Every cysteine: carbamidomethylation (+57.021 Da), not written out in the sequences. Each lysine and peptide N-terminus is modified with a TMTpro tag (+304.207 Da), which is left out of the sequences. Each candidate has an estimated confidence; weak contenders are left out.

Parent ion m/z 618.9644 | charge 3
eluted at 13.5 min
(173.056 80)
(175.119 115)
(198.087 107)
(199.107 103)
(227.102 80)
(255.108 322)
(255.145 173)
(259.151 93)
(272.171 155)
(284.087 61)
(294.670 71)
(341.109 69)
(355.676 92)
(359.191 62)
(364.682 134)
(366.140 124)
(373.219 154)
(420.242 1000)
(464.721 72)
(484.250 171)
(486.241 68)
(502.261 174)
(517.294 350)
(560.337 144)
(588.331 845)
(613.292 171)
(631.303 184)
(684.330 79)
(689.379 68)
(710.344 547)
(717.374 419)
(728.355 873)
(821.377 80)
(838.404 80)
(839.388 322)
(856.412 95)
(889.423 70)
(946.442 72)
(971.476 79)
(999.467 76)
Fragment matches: none
Peptide candidates: no peptide assigned

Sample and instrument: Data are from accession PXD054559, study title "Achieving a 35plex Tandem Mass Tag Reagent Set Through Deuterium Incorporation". Sample organism: Homo sapiens. Conditions of this sample: material: cells. The digest was prepared with trypsin. MS2 fragmentation method: HCD.